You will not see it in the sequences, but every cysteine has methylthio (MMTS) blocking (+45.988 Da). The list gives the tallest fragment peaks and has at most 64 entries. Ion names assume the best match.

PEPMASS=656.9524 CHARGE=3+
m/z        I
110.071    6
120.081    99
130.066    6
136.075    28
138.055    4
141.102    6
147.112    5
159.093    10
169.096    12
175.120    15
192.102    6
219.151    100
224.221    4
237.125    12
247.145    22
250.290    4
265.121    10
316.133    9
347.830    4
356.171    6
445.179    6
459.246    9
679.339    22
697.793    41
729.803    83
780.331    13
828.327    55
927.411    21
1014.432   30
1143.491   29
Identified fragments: a2 at 219.151, Imm-F at 120.081, y12++ at 729.803, y6 at 828.327, y8 at 1014.432, y9 at 1143.491, Imm-Y at 136.075, b2 at 247.145, b6 at 679.339, y7 at 927.411, y1 at 175.120, y13++ at 780.331, int(PA) at 169.096, int(YT-CO) at 237.125, int(YT) at 265.121, y3 at 459.246, int(PAM(+15.99)) at 316.133, int(PA-CO) at 141.102, int(PAM(+15.99)E) at 445.179, Imm-H at 110.071
Best hit: FVYTPAM(+15.99)ESVCGYFHR
Conf.: 0.99
Other possibilities: none in contention
Modifications: oxidation on M7; Mass error: -0.7 ppm; Cleavages seen: 10 of 15; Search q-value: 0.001; Protein's organism: Homo sapiens; Residues the ladder does not order: F1-V2, P5-A6, C11-Y13, F14-H15

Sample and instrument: The material is from Homo sapiens. Sample details: material: amniotic fluid. The proteins were cleaved with trypsin. Note that the instrument was Orbitrap Exploris 480.